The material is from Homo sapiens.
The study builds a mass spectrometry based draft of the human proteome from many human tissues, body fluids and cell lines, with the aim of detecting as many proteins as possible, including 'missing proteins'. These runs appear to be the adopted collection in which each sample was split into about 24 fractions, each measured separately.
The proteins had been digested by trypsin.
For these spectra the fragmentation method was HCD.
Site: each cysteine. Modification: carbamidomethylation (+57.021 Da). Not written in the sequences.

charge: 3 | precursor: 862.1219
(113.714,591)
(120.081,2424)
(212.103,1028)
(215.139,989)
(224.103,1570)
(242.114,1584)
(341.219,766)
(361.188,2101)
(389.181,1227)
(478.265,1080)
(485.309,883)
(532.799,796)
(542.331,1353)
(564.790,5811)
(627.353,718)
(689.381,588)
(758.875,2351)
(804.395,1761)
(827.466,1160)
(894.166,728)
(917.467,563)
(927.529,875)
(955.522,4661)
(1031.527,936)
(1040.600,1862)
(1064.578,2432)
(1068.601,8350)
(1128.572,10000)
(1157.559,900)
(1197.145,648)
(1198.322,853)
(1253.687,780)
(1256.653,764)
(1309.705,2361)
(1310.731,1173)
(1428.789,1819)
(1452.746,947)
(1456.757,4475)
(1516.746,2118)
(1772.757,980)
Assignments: imm(F) = 120.08, int. PN = 212.10, b2 = 215.14, int. PSG-H2O = 224.10, int. PSG = 242.11, int. PSGF = 389.18, b8^2 = 478.27, y4 = 485.31, y5 = 542.33, y10^2 = 564.79, y14^2 = 758.88, y7 = 804.40, b7 = 827.47, y8 = 917.47, a8 = 927.53, b8 = 955.52, y9 = 1031.53, y10-CH4SO = 1064.58, b9 = 1068.60, y10 = 1128.57, b12 = 1309.71, y14-CH4SO = 1452.75, y14 = 1516.75
Sequence: LTVLREDQLPSGFPNIDM(+15.99)GPQLK
ID confidence: 0.99
Mods: oxidation on M18
Monoisotopic mass: 2583.3367 Da
Error: +2.8 ppm
Bonds covered: 11 of 22
From protein: Receptor-type tyrosine-protein phosphatase S (PTPRS, Q13332)
Protein positions: 122-144
Taxon: Homo sapiens
Observed mass: 2583.344 Da
Stretches of unproven order: L1-T2, V3-D7, P10-G12, D17-M18, P20-K23